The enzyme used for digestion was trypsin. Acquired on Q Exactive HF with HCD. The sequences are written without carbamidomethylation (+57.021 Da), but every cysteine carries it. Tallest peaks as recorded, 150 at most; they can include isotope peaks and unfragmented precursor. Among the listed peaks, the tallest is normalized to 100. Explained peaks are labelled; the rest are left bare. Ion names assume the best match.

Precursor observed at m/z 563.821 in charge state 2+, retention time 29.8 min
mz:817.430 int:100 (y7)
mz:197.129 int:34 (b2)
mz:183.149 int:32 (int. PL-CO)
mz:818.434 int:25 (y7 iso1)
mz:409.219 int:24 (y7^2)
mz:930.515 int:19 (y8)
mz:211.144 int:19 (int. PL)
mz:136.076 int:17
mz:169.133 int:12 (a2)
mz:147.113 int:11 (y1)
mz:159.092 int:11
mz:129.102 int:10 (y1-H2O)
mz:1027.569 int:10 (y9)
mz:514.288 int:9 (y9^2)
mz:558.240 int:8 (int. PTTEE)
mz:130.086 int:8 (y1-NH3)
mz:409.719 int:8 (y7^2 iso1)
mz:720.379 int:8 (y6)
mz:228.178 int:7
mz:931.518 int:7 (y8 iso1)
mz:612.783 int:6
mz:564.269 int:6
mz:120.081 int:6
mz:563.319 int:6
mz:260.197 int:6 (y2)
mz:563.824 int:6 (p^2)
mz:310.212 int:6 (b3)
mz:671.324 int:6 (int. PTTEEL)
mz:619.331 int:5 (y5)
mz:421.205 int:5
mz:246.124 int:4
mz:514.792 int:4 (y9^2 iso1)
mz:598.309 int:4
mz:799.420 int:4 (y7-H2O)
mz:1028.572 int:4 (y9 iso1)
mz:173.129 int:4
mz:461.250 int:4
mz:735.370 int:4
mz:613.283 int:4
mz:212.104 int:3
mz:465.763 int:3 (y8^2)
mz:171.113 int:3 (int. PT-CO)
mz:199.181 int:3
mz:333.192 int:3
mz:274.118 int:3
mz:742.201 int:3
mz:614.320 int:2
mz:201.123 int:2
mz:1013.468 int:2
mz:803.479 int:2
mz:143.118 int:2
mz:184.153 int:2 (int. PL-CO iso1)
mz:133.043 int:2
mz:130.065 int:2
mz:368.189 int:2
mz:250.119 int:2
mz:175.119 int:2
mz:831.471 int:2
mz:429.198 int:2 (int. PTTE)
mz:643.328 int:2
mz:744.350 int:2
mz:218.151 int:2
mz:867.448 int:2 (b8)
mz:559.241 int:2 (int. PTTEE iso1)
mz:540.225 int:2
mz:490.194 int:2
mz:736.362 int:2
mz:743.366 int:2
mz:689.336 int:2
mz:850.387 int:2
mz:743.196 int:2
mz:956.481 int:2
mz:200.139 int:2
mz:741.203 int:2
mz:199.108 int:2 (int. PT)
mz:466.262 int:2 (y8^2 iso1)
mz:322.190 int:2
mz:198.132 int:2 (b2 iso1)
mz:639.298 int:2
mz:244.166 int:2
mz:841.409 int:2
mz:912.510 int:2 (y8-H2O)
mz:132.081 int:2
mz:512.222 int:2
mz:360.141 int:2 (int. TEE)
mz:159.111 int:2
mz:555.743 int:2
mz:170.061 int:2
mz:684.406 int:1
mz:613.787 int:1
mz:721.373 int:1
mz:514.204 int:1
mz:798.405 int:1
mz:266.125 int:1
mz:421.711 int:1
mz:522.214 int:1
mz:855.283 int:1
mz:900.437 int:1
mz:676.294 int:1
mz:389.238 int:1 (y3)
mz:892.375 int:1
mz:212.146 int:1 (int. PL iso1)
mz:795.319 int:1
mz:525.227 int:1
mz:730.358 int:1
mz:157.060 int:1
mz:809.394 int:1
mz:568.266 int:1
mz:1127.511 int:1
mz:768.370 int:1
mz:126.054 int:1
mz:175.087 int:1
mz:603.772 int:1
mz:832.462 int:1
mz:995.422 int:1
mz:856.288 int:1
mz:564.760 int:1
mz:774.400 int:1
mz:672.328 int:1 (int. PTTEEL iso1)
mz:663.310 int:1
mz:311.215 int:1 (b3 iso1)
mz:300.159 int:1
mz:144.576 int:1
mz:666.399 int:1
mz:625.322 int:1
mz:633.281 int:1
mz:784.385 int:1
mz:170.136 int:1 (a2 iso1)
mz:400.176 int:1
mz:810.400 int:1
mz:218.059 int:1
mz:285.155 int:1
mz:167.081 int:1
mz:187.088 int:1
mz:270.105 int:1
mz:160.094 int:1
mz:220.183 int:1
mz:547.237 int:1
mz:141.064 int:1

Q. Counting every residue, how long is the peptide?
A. The peptide has 10 residues.

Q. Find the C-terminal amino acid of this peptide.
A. That is lysine (K).

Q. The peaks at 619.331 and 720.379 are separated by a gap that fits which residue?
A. The interval measures 101.048 and matches threonine (T), residue mass 101.048.

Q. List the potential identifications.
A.
1) VPLPTTEELK (0.99)

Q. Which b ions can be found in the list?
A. b2, b3 and b8.

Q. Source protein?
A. Protein XRP2 (RP2, A0A9L0SHH2), residues 207 to 216.

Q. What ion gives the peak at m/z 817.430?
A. The signal at m/z 817.430 corresponds to y7, namely the last 7 residues (PTTEELK), charge 1+.